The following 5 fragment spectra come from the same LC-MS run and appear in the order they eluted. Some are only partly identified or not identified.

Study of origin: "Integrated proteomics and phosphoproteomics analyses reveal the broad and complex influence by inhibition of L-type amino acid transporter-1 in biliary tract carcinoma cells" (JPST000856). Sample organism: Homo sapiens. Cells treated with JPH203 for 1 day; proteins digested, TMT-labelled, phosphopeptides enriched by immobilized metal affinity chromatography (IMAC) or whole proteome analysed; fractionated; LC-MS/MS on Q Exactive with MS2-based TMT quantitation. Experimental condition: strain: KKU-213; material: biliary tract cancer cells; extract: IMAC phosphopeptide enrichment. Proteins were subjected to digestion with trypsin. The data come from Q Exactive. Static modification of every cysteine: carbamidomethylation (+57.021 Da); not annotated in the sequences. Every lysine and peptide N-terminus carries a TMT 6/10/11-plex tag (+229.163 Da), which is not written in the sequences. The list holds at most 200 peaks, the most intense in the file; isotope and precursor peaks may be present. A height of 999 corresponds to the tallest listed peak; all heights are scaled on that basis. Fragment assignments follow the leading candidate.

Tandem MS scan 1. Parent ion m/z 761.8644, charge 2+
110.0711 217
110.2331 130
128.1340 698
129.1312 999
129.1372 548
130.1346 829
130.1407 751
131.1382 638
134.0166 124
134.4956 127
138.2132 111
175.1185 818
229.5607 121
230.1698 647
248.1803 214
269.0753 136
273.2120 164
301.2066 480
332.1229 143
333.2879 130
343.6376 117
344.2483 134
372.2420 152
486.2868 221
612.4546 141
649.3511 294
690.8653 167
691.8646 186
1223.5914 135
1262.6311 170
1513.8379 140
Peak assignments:
mz,ion
175.1185,y1 +R
301.2066,b1 +A
372.2420,b2 +A
486.2868,b3 +N
649.3511,b4 +Y
273.2120,a1
344.2483,a2
230.1698,whole tag
128.1340,tag reporter
129.1312,tag reporter
129.1372,tag reporter
130.1346,tag reporter
130.1407,tag reporter
131.1382,tag reporter
Rank 1: AANYSSTS(+79.97)TRR
Match probability: 25%
Close rivals: AANYSS(+79.97)TSTRR 25%; AANYS(+79.97)STSTRR 15%; AANYSST(+79.97)STRR 15%
The peaks do not settle the modification site.

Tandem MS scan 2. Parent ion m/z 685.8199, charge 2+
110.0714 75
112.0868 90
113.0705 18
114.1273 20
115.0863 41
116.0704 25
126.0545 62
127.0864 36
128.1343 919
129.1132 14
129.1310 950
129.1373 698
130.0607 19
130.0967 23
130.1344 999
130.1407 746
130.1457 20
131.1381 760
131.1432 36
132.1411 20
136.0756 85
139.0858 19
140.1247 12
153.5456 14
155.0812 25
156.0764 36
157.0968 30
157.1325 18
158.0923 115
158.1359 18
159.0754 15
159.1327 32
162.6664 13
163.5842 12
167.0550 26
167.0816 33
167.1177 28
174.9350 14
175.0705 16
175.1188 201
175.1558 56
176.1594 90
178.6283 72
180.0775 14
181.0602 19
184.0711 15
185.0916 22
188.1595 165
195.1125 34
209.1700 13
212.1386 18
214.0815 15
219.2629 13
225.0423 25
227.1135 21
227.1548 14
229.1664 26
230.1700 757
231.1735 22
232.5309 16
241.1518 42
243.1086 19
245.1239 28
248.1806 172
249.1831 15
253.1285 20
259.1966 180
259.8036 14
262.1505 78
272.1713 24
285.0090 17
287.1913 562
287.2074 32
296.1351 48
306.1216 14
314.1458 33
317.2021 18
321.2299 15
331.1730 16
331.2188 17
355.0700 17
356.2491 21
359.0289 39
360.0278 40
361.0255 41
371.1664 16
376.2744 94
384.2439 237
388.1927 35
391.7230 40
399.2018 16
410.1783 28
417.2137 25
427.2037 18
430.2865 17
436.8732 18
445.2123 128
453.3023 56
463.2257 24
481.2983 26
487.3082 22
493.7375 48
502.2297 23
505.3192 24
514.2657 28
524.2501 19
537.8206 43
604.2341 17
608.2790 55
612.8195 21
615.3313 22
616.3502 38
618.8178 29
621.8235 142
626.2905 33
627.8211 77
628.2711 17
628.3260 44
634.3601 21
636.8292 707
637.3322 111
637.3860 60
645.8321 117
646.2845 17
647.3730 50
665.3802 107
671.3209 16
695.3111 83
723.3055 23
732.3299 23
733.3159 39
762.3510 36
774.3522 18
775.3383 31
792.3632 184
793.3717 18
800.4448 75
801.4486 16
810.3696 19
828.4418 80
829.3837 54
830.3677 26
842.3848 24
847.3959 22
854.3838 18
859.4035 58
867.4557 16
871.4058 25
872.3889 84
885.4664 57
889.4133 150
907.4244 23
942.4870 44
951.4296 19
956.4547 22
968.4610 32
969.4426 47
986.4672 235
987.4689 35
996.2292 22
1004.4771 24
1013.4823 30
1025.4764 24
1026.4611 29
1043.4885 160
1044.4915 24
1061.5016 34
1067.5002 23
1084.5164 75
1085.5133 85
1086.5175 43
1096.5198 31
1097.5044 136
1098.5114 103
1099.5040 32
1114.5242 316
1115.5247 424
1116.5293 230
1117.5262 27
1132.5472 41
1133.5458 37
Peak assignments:
mz,ion
175.1188,y1 +R
262.1505,y2 +S
287.1913,b1 +G
384.2439,b2 +P
481.2983,b3 +P
665.3802,b5 +PS
828.4418,b6 +Y
885.4664,b7 +G
942.4870,b8 +G
158.0923,y1-NH3
245.1239,y2-NH3
331.1730,y3-H3PO4
388.1927,y4-H3PO4
445.2123,y5-H3PO4
608.2790,y6-H3PO4
695.3111,y7-H3PO4
792.3632,y8-H3PO4
889.4133,y9-H3PO4
986.4672,y10-H3PO4
493.7375,y10-H3PO4++
647.3730,b5-H2O
867.4557,b7-H2O
259.1966,a1
356.2491,a2
453.3023,a3
637.3860,a5
800.4448,a6
636.8292,prec-H3PO4++
157.0968,internal PS-CO
167.0816,internal PS-H2O
167.1177,internal PP-CO
185.0916,internal PS
195.1125,internal PP
502.2297,internal PPSYG
112.0868,immonium R-NH3
129.1132,immonium R
136.0756,immonium Y
230.1700,whole tag
128.1343,tag reporter
129.1310,tag reporter
129.1373,tag reporter
130.1344,tag reporter
130.1407,tag reporter
130.1457,tag reporter
131.1381,tag reporter
131.1432,tag reporter
132.1411,tag reporter 13C
231.1735,whole tag 13C
637.3322,prec-H3PO4++ 13C
793.3717,y8-H3PO4 13C
801.4486,a6 13C
987.4689,y10-H3PO4 13C
Rank 1: GPPPSYGGS(+79.97)SR
Match probability: 95%
Close rivals: n/a
Elemental formula: C53[13C]4H89N15[15N]O21P
Monoisotopic mass: 1369.6230 Da
Intensity explained: 65%

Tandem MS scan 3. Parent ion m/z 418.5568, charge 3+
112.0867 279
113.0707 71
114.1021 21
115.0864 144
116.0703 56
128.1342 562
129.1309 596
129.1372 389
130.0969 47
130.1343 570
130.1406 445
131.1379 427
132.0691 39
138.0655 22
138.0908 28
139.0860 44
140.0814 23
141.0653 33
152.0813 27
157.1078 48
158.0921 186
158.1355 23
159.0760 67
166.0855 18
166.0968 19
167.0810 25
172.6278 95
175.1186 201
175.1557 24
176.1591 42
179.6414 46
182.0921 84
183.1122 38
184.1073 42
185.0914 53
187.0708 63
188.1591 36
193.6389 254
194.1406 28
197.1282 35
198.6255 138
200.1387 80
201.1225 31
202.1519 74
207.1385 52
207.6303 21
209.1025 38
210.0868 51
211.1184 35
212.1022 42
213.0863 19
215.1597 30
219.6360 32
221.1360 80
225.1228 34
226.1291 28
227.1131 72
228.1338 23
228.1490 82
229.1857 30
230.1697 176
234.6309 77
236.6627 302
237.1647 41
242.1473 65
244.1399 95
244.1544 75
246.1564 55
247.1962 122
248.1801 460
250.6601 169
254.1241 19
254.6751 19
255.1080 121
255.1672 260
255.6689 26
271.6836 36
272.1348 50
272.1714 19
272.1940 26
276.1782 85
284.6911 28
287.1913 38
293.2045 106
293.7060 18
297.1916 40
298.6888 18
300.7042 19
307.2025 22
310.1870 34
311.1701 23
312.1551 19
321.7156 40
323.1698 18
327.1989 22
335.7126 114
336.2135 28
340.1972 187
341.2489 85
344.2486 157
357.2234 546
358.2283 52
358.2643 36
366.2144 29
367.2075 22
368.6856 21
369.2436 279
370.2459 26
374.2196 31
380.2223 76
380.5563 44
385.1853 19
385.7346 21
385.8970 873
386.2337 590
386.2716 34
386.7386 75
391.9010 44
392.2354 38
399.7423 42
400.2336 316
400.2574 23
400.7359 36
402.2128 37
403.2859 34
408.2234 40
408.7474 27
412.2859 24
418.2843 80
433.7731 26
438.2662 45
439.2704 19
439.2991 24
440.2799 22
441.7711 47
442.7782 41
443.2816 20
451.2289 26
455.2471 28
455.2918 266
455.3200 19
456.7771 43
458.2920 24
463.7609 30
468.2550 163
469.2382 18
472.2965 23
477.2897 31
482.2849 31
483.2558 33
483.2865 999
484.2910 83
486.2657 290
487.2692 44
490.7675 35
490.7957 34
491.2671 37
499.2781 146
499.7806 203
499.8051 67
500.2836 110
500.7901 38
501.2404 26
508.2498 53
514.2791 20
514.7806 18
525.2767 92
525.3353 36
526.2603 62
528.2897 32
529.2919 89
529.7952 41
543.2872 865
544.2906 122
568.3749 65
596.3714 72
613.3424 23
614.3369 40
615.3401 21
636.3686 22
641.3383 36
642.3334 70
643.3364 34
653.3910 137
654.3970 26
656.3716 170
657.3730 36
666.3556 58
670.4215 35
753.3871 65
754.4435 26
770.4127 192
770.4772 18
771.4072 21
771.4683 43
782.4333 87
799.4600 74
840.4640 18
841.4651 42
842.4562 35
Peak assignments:
mz,ion
175.1186,y1 +R
386.2716,b1 +R
193.6389,b1++
250.6601,b2++ +N
307.2025,b3++ +L
670.4215,b4 +G
335.7126,b4++
799.4600,b5 +E
400.2336,b5++
456.7771,b6++ +L
157.1078,y1-H2O
158.0921,y1-NH3
244.1399,y2-H3PO4
357.2234,y3-H3PO4
486.2657,y4-H3PO4
543.2872,y5-H3PO4
656.3716,y6-H3PO4
770.4127,y7-H3PO4
483.2865,b2-NH3
242.1473,b2-NH3++
596.3714,b3-NH3
298.6888,b3-NH3++
653.3910,b4-NH3
327.1989,b4-NH3++
782.4333,b5-NH3
771.4683,a5
385.8970,prec-H3PO4+++
159.0760,internal GE-CO
187.0708,internal GE
200.1387,internal NL-CO
228.1338,internal NL
112.0867,immonium R-NH3
230.1697,whole tag
128.1342,tag reporter
129.1309,tag reporter
129.1372,tag reporter
130.1343,tag reporter
130.1406,tag reporter
131.1379,tag reporter
194.1406,b1++ 13C
336.2135,b4++ 13C
358.2283,y3-H3PO4 13C
386.2337,prec-H3PO4+++ 13C
400.7359,b5++ 13C
484.2910,b2-NH3 13C
487.2692,y4-H3PO4 13C
544.2906,y5-H3PO4 13C
654.3970,b4-NH3 13C
657.3730,y6-H3PO4 13C
Rank 1: RNLGELS(+79.97)R
Match probability: 99%
Close rivals: n/a
Elemental formula: C46[13C]4H90N16[15N]O18P
Monoisotopic mass: 1252.6492 Da
Intensity explained: 56%

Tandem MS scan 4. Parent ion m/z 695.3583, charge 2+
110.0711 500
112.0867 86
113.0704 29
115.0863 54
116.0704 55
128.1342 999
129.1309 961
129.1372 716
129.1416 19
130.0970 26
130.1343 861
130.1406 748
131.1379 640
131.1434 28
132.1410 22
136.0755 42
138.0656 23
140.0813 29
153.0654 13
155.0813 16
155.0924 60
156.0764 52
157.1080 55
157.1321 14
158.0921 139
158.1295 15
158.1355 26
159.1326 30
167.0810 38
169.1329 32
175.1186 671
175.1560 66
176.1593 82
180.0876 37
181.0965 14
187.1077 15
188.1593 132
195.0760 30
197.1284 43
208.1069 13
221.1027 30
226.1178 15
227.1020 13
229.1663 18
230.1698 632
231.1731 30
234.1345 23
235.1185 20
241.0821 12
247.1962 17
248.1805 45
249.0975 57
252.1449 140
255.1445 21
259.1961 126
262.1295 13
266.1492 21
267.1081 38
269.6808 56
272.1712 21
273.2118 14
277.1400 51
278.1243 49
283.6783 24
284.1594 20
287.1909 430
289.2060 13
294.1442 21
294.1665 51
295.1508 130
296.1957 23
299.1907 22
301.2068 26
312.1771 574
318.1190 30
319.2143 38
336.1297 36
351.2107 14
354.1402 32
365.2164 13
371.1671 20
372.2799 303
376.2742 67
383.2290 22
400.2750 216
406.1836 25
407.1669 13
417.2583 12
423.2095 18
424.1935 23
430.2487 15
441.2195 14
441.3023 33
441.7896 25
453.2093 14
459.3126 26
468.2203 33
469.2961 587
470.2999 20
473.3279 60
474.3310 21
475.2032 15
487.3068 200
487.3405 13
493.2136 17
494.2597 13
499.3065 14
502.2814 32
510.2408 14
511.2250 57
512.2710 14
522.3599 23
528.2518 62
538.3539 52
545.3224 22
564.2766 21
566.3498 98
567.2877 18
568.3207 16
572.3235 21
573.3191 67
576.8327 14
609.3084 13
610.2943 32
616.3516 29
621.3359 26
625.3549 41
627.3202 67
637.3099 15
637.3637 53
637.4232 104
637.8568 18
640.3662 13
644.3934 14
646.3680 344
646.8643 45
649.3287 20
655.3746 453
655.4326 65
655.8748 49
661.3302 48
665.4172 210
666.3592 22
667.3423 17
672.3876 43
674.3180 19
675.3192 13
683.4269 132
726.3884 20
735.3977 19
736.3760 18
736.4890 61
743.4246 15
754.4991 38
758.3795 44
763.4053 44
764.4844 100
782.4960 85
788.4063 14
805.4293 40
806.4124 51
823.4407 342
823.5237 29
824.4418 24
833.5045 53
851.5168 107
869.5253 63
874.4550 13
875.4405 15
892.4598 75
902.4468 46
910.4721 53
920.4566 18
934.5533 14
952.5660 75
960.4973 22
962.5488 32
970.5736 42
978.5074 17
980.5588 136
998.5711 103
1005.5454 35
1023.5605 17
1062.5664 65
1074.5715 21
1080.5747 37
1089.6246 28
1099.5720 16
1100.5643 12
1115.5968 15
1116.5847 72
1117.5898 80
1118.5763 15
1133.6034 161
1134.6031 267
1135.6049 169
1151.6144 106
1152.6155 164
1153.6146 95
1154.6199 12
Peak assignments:
mz,ion
175.1186,y1 +R
312.1771,y2 +H
441.2195,y3 +E
528.2518,y4 +S
627.3202,y5 +V
726.3884,y6 +V
823.4407,y7 +P
287.1909,b1 +G
400.2750,b2 +I
157.1080,y1-H2O
158.0921,y1-NH3
294.1665,y2-H2O
295.1508,y2-NH3
423.2095,y3-H2O
424.1935,y3-NH3
510.2408,y4-H2O
511.2250,y4-NH3
609.3084,y5-H2O
610.2943,y5-NH3
805.4293,y7-H2O
806.4124,y7-NH3
892.4598,y8-H3PO4
1005.5454,y9-H3PO4
469.2961,b3-H3PO4
566.3498,b4-H3PO4
665.4172,b5-H3PO4
764.4844,b6-H3PO4
851.5168,b7-H3PO4
980.5588,b8-H3PO4
259.1961,a1
372.2799,a2
646.3680,prec-H3PO4++
169.1329,internal PV-CO
187.1077,internal VS
197.1284,internal PV
249.0975,internal EH-H2O
267.1081,internal EH
296.1957,internal PVV
336.1297,internal SEH-H2O
354.1402,internal SEH
383.2290,internal PVVS
453.2093,internal VSEH
512.2710,internal PVVSE
649.3287,internal PVVSEH
110.0711,immonium H
112.0867,immonium R-NH3
230.1698,whole tag
128.1342,tag reporter
129.1309,tag reporter
129.1372,tag reporter
129.1416,tag reporter
130.1343,tag reporter
130.1406,tag reporter
131.1379,tag reporter
131.1434,tag reporter
132.1410,tag reporter 13C
231.1731,whole tag 13C
470.2999,b3-H3PO4 13C
646.8643,prec-H3PO4++ 13C
824.4418,y7 13C
Rank 1: GIS(+79.97)PVVSEHR
Match probability: 99%
Close rivals: n/a
Elemental formula: C54[13C]4H98N16[15N]O20P
Monoisotopic mass: 1388.7016 Da
Intensity explained: 66%

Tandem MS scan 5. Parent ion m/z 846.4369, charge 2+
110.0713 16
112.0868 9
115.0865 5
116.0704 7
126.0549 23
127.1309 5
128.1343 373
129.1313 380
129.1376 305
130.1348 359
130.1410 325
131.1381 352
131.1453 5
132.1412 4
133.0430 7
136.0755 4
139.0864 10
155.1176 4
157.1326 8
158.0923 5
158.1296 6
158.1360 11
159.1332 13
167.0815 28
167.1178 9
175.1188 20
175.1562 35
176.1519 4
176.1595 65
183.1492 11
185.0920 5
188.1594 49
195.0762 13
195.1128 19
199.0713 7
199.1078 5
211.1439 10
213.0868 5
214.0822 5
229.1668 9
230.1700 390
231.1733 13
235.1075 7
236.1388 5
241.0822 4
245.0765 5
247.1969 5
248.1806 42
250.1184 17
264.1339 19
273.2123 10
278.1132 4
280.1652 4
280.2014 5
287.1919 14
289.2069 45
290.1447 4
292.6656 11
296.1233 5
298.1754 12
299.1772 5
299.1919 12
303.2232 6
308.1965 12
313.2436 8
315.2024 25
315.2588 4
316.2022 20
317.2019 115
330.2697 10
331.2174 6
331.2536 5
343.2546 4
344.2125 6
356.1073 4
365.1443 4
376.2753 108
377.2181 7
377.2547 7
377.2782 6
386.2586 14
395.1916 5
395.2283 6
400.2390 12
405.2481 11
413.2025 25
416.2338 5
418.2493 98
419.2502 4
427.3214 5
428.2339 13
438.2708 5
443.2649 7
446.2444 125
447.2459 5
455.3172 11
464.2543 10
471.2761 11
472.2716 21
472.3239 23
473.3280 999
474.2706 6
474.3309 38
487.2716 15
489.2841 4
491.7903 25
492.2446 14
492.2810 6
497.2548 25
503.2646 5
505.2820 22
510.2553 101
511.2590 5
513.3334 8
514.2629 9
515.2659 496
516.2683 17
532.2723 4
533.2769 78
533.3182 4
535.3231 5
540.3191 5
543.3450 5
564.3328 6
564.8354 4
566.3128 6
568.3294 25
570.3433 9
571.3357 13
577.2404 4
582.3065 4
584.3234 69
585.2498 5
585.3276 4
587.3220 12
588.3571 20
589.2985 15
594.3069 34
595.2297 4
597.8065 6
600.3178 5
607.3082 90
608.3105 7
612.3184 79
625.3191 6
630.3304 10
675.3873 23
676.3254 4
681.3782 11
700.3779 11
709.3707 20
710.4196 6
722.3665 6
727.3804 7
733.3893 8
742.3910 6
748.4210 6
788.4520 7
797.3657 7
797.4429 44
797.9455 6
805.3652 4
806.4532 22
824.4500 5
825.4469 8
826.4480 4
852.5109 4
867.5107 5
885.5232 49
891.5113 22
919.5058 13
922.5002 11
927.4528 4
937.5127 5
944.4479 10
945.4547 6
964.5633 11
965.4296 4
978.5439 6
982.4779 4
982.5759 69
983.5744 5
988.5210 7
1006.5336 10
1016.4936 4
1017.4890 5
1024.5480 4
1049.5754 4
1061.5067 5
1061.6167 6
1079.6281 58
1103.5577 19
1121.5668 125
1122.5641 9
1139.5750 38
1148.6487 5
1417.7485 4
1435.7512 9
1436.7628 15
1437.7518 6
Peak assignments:
mz,ion
376.2753,y1 +K
473.3280,y2 +P
588.3571,y3 +D
675.3873,y4 +S
885.5232,y6 +PL
443.2649,y6++
982.5759,y7 +P
491.7903,y7++
1079.6281,y8 +P
540.3191,y8++
317.2019,b1 +S
446.2444,b2 +E
1017.4890,b7
455.3172,y2-H2O
570.3433,y3-H2O
867.5107,y6-H2O
964.5633,y7-H2O
1061.6167,y8-H2O
1148.6487,y9-H3PO4
428.2339,b2-H2O
515.2659,b3-H3PO4
595.2297,b3-H2O
612.3184,b4-H3PO4
709.3707,b5-H3PO4
919.5058,b7-H3PO4
1006.5336,b8-H3PO4
1121.5668,b9-H3PO4
289.2069,a1
418.2493,a2
585.2498,a3
797.4429,prec-H3PO4++
167.1178,internal PP-CO
183.1492,internal PL-CO
185.0920,internal DP-CO
195.1128,internal PP
211.1439,internal PL
213.0868,internal DP
280.1652,internal PLS-H2O
298.1754,internal PLS
308.1965,internal PPL
395.2283,internal PPLS
405.2481,internal PPPL
413.2025,internal PLSD
492.2810,internal PPPLS
510.2553,internal PPLSD
607.3082,internal PPPLSD
230.1700,whole tag
127.1309,tag reporter
128.1343,tag reporter
129.1313,tag reporter
129.1376,tag reporter
130.1348,tag reporter
130.1410,tag reporter
131.1381,tag reporter
131.1453,tag reporter
132.1412,tag reporter 13C
231.1733,whole tag 13C
299.1772,internal PLS 13C
377.2782,y1 13C
419.2502,a2 13C
447.2459,b2 13C
474.3309,y2 13C
511.2590,internal PPLSD 13C
516.2683,b3-H3PO4 13C
608.3105,internal PPPLSD 13C
797.9455,prec-H3PO4++ 13C
983.5744,y7 13C
1122.5641,b9-H3PO4 13C
Rank 1: SES(+79.97)PPPLSDPK
Match probability: 99%
Close rivals: n/a
Elemental formula: C66[13C]8H121N14[15N]2O26P
Monoisotopic mass: 1690.8585 Da
Intensity explained: 79%